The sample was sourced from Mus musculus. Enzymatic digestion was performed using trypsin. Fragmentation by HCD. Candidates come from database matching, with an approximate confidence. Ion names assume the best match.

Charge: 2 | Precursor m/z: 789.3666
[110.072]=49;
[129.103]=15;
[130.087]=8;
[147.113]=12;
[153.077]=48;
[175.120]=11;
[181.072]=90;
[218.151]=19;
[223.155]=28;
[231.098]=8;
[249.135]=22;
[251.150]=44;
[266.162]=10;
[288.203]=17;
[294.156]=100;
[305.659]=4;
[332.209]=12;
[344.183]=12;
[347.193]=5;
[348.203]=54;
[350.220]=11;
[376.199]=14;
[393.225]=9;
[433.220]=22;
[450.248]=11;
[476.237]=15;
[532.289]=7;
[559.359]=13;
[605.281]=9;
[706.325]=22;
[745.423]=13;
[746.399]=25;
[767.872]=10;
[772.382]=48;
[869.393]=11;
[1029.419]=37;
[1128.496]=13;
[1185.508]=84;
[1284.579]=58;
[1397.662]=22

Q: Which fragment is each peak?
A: 110.07 = Imm-H, 129.10 = y1-H2O, 130.09 = y1-NH3, 147.11 = y1, 153.08 = a1, 181.07 = b1, 218.15 = y2, 231.10 = internal-TE, 266.16 = a2, 294.16 = b2, 347.19 = y3, 393.23 = b3, 450.25 = b4, 476.24 = y4, 605.28 = y5, 706.33 = y6, 869.39 = y7, 1029.42 = y8, 1128.50 = y9, 1185.51 = y10, 1284.58 = y11, 1397.66 = y12

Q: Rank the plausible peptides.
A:
  (carb)-HLVGVC(cam)YTEEEAK (0.90)

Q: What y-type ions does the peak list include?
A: y1, y2, y3, y4, y5, y6, y7, y8, y9, y10, y11 and y12.

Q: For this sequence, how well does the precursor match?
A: Error in ppm: -0.3 (calculated m/z 789.3669).